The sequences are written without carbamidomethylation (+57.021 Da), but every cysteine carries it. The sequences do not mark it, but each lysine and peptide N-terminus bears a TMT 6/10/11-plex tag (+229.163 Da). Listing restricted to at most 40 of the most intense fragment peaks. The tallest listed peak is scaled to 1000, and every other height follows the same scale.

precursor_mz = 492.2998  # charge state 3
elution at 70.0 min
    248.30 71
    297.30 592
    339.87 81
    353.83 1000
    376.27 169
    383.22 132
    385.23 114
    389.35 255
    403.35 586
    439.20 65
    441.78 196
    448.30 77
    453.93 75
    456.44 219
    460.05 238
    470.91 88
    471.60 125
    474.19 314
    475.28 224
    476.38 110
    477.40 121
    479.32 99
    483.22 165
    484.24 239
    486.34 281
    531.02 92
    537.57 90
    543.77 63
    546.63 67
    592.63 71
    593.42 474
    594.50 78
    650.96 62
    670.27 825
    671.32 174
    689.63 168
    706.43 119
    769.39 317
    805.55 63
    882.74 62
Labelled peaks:
  353.83 b4++
  670.27 y5
  297.30 b3++
  403.35 b5++
  593.42 b3
  769.39 y6
  486.34 parent-H2O+++
  484.24 y4
  456.44 b2
  441.78 y7++
  671.32 y5 isotope
  376.27 y6-H2O++
  383.22 y3
  706.43 b4
  385.23 y6++
  594.50 b3 isotope
  805.55 b5
  650.96 b9++
Putative peptide: LLHLVWTHAR [99%]
PTMs: only the fixed ones | Formula: C67[13C]4H112N19[15N]O14 | Precursor error: +0.3 ppm | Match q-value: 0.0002 | From protein: Ubiquitin carboxyl-terminal hydrolase 22 (USP22, Q9UPT9) | Measured neutral mass: 1473.878 Da | Order not fixed by the main ion series: L1-L2, H8-A9

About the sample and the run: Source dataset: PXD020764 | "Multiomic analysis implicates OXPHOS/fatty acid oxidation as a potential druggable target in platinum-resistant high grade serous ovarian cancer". Origin (species): Homo sapiens. Paired high grade serous ovarian cancer cell lines taken from three patients before and after acquiring platinum resistance were treated with carboplatin (8 and 24 hours) or vehicle, in biological triplicate, and profiled by multiomics to find pathways linked to resistance. These runs are the acetylome of the cell lines, multiplexed as six TMT-10plex groups, each with a pooled bridge channel. Conditions of this sample: material: cells; health: high grade serous ovarian cancer; extract: acetyl-lysine peptide enrichment (acetylome); multiplexed conditions: cell line pairs (platinum-sensitive and resistant), carboplatin 8 h, 24 h or vehicle, plus bridge channel. The protease used was trypsin. Instrument: Orbitrap Fusion, CID. Low-resolution MS/MS; allow 0.5 m/z on fragment masses.